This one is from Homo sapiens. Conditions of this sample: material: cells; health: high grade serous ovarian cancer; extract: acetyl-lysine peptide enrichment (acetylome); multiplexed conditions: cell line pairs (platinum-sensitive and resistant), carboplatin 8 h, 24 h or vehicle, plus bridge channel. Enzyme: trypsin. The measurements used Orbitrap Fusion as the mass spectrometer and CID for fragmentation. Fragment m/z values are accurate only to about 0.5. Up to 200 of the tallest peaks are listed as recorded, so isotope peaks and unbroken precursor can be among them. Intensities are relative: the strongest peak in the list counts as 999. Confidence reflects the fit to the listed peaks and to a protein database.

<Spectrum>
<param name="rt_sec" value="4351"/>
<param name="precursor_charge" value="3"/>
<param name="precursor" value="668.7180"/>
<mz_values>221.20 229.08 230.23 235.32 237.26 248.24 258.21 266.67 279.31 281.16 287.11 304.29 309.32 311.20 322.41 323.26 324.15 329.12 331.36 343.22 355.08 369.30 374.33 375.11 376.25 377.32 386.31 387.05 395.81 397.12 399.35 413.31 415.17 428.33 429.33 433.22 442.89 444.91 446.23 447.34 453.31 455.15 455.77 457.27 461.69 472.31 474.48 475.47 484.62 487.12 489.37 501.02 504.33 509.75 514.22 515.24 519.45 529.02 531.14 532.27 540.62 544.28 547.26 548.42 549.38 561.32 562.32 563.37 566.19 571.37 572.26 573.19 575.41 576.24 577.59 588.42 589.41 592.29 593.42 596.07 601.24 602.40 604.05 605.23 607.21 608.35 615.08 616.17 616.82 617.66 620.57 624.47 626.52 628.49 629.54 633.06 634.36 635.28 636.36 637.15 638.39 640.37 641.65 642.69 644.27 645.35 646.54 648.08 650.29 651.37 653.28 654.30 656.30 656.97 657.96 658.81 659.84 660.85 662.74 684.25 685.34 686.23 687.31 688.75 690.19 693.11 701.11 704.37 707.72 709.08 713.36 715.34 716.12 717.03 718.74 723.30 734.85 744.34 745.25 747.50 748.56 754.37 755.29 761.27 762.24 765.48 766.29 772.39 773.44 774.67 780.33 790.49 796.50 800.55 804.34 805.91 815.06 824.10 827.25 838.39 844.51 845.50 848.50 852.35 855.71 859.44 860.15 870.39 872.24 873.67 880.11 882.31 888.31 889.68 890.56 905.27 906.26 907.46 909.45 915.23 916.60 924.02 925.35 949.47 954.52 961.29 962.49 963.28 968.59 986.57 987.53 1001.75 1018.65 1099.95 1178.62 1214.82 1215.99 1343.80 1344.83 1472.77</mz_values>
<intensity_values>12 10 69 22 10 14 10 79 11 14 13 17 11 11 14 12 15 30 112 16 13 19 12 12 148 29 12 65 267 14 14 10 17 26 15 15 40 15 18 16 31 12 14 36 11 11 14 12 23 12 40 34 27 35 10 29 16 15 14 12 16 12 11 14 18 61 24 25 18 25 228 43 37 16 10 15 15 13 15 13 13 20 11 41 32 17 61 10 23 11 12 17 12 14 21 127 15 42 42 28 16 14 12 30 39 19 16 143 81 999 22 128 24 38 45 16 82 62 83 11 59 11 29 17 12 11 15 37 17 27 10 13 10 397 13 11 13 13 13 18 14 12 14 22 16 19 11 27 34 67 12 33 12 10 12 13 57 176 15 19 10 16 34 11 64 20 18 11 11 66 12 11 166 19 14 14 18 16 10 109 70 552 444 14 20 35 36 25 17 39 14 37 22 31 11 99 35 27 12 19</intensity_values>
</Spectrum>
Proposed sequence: [TMT6plex]-GK[Acetyl]DISTILDEERK[TMT6plex] (confidence 0.99)
PTMs: a TMT 6/10/11-plex tag on the N-terminus, acetylation on K2 and a TMT 6/10/11-plex tag on K13
Formula: C81[13C]8H152N20[15N]2O29
Calculated monoisotopic mass: 2003.1305 Da
Mass error: +0.8 ppm
Precursor neutral mass: 2003.132 Da
Peak labels:
651.37 → y9-18^2+
717.03 → y10^2+
395.81 → y4^2+
572.26 → b3
888.31 → y5-17
376.25 → y1
331.36 → y3^2+
1214.82 → b9
662.74 → p-18^3+
774.67 → y11^2+
873.67 → b6
685.34 → b4
815.06 → b12^2+
573.19 → b3 M+1
986.57 → b7
457.27 → b2
1215.99 → b9 M+1
773.44 → y4-17
790.49 → y4
377.32 → y1 M+1
1343.80 → b10
1018.65 → y6
987.53 → b7 M+1
1344.83 → b10 M+1
686.23 → b4 M+1